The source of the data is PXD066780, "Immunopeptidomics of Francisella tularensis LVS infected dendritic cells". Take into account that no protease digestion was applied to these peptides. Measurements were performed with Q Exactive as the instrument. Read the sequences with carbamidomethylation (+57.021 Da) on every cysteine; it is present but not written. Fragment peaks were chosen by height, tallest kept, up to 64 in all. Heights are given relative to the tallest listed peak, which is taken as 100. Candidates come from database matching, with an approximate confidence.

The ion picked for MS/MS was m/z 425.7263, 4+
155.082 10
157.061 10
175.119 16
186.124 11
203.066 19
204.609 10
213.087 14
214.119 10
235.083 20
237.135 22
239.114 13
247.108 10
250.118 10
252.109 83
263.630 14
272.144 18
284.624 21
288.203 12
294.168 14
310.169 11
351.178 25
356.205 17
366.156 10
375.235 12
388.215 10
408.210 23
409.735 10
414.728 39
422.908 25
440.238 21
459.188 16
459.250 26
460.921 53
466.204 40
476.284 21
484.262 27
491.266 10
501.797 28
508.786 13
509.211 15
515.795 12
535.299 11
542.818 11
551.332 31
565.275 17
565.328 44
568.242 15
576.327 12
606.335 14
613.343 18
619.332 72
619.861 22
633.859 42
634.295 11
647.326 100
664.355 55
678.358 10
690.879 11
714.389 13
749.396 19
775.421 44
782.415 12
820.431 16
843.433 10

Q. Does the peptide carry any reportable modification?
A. Negative.

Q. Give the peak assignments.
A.
356.21: b3+ +AQR
484.26: b5+ +AG
647.33: b6+ +Y
775.42: b7+ +K
388.22: b7++
459.25: b9++ +AA
515.80: b10++ +I
565.33: b11++ +V
633.86: b12++ +H
422.91: b12+++
690.88: b13++ +N
460.92: b13+++
203.07: y2-H2O+
414.73: b8-H2O++
619.33: a6+
351.18: internal VHN
466.20: internal HNVD

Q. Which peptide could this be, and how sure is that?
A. AQRAGYKAAIVHNVDS (confidence 99%)

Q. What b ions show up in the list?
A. b3, b5, b6, b7, b9, b10, b11, b12 and b13.

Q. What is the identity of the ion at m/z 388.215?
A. Assignment for m/z 388.215: b7++, i.e. the first 7 residues (AQRAGYK), charge 2+.

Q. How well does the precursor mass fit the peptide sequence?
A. Expected m/z 425.7273; deviation -2.4 ppm.

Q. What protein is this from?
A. E3 ubiquitin-protein ligase RNF13 (Rnf13, O54965, Mus musculus), residues 111 to 126.